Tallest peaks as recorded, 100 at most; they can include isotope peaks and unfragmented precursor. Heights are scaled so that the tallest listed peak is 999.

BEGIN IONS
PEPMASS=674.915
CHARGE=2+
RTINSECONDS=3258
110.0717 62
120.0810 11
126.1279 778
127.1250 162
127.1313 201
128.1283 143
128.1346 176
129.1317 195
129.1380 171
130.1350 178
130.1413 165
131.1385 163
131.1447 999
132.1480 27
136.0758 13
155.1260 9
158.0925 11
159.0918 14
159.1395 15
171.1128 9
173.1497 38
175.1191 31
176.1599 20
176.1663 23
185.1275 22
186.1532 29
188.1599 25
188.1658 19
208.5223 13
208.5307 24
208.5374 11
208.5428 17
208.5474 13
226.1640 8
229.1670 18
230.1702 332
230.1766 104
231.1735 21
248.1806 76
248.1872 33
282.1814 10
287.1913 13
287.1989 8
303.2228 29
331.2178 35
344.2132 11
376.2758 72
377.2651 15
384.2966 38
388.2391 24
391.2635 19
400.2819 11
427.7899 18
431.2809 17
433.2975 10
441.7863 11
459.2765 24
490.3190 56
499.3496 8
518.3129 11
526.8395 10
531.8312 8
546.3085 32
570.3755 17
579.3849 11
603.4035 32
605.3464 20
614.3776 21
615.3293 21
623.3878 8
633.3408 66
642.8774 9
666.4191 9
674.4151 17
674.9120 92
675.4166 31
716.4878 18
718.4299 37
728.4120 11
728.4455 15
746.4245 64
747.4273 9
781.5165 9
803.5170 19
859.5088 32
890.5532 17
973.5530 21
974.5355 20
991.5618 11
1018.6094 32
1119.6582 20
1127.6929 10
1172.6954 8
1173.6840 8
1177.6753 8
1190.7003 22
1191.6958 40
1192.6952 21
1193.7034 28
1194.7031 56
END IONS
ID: [TMT6plex]-TGASSLLNK[TMT6plex] [almost certain]
PTMs: a TMT 6/10/11-plex tag on the N-terminus and a TMT 6/10/11-plex tag on K9 | Share of listed intensity explained: 79% | Cleavages seen: 8 of 8 | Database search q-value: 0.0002 | Protein match: Germinal-center associated nuclear protein (MCM3AP, O60318) | Location: 547-555 | Protein's organism: Homo sapiens | Stretches of unproven order: none
Peaks accounted for: y1 at 376.2758 | y2 at 490.3190 | y3 at 603.4035 | y4 at 716.4878 | y5 at 803.5170 | y6 at 890.5532 | y8 at 1018.6094 | b1 at 331.2178 | b2 at 388.2391 | b3 at 459.2765 | b4 at 546.3085 | b5 at 633.3408 | b6 at 746.4245 | b7 at 859.5088 | b8 at 973.5530 | b5-H2O at 615.3293 | b6-H2O at 728.4120 | a1 at 303.2228 | a3 at 431.2809 | a4 at 518.3129 | a5 at 605.3464 | a6 at 718.4299 | precursor++ at 674.9120 | cleaved tag at 230.1702 | reporter at 126.1279 | reporter at 127.1250 | reporter at 127.1313 | reporter at 128.1283 | reporter at 128.1346 | reporter at 129.1317 | reporter at 129.1380 | reporter at 130.1350 | reporter at 130.1413 | reporter at 131.1385 | reporter at 131.1447 | reporter iso1 at 132.1480 | cleaved tag iso1 at 231.1735 | precursor++ iso1 at 675.4166 | b6 iso1 at 747.4273

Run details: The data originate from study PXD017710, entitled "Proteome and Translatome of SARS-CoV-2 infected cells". The material is from Homo sapiens. Sample conditions: run type: fraction series; material: cells; fraction: 6. Digestion of the proteins employed trypsin. Precursors were fragmented using HCD; instrument: Q Exactive HF.